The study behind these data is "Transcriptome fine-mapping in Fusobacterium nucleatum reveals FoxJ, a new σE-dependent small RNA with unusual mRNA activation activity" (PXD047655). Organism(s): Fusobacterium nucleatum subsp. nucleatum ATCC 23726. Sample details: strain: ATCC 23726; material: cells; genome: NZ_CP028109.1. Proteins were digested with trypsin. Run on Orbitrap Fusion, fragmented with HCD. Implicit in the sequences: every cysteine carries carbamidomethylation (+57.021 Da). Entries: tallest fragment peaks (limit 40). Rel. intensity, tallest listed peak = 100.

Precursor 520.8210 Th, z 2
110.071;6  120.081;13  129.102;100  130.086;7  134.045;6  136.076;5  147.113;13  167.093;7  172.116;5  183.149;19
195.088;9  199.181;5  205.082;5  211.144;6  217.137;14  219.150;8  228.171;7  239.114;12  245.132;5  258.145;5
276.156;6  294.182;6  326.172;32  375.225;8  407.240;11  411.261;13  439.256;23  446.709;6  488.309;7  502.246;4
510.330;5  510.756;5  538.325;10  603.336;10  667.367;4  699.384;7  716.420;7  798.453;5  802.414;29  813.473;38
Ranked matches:
1) KVPLDIVEK, high, 99%
PTMs: none; Chemical formula: C48H85N11O14; Monoisotopic mass: 1039.6277 Da; Precursor error: -0.3 ppm; Share of listed intensity explained: 60%; Cleavages seen: 7 of 8; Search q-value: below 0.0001; Protein's organism: Fusobacterium nucleatum; Neutral mass: 1039.627 Da; Stretches of unproven order: K1-V2
Peak assignments:
110.071;6 [none]  120.081;13 [none]  129.102;100 [y1-H2O]  130.086;7 [y1-NH3]  134.045;6 [none]  136.076;5 [none]  147.113;13 [y1]  167.093;7 [none]  172.116;5 [none]  183.149;19 [none]
195.088;9 [none]  199.181;5 [none]  205.082;5 [none]  211.144;6 [b2-NH3]  217.137;14 [none]  219.150;8 [none]  228.171;7 [b2]  239.114;12 [none]  245.132;5 [none]  258.145;5 [y2-H2O]
276.156;6 [y2]  294.182;6 [none]  326.172;32 [internal PLD]  375.225;8 [y3]  407.240;11 [y7++]  411.261;13 [none]  439.256;23 [b8-NH3++]  446.709;6 [none]  488.309;7 [y4]  502.246;4 [none]
510.330;5 [none]  510.756;5 [none]  538.325;10 [internal PLDIV]  603.336;10 [y5]  667.367;4 [internal PLDIVE]  699.384;7 [none]  716.420;7 [y6]  798.453;5 [none]  802.414;29 [none]  813.473;38 [y7]